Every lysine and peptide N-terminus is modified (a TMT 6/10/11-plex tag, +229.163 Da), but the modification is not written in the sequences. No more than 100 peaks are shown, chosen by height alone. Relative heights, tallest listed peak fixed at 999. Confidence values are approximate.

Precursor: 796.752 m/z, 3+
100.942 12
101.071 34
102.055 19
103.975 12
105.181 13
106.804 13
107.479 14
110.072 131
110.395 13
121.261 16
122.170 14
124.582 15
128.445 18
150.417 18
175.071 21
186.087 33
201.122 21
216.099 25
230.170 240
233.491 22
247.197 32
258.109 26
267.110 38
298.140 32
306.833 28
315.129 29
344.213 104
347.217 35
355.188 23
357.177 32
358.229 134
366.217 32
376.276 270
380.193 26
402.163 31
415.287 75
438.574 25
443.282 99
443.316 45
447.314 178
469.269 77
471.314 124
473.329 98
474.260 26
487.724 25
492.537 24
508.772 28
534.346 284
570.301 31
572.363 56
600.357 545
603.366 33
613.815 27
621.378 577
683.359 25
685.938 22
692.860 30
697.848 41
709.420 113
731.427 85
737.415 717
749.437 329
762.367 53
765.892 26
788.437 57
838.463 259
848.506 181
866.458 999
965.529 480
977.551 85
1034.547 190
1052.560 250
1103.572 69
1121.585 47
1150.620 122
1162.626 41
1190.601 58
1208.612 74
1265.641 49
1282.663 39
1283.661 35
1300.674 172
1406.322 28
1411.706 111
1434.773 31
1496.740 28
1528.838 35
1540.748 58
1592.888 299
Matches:
* QIEHEVSSSGQEVQSSAK - high, 99%
Modified residues: only the fixed ones
Elemental formula: C94[13C]8H168N26[15N]2O37
Theoretical neutral mass: 2387.2334 Da
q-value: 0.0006
Protein's organism: Homo sapiens
Precursor neutral mass: 2387.234 Da
Cleavage: one end was not made by the enzyme
Residues whose order the peaks leave open: G10-Q11
Peak identities: 376.276 y_1 +K; 447.314 y_2 +A; 534.346 y_3 +S; 621.378 y_4 +S; 749.437 y_5 +Q; 848.506 y_6 +V; 977.551 y_7 +E; 1162.626 y_9 +GQ; 358.229 b_1 +Q; 471.314 b_2 +I; 600.357 b_3 +E; 737.415 b_4 +H; 866.458 b_5 +E; 965.529 b_6 +V; 1052.560 b_7 +S; 570.301 b_8^2+ +S; 613.815 b_9^2+ +S; 1411.706 b_11 +GQ; 1540.748 b_12 +E; 603.366 y_4-H2O; 731.427 y_5-H2O; 366.217 y_5-H2O^2+; 474.260 b_6-H2O^2+; 1034.547 b_7-H2O; 1121.585 b_8-H2O; 1208.612 b_9-H2O; 1265.641 b_10-H2O; 697.848 b_11-NH3^2+; 762.367 b_12-NH3^2+; 443.316 a_2; 572.363 a_3; 709.420 a_4; 838.463 a_5; 175.071 int(SS); 186.087 int(GQ); 216.099 int(QS); 258.109 int(QE); 267.110 int(EH); 315.129 int(GQE); 357.177 int(QEV); 380.193 int(IEH); 402.163 int(SGQE); 101.071 imm(Q); 102.055 imm(E); 110.072 imm(H); 230.170 tag ion

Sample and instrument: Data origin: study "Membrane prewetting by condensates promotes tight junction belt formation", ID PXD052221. Sample origin: Canis lupus familiaris. Sample details: strain: MDCK-II. Enzyme: trypsin. Source instrument: Orbitrap Fusion Lumos.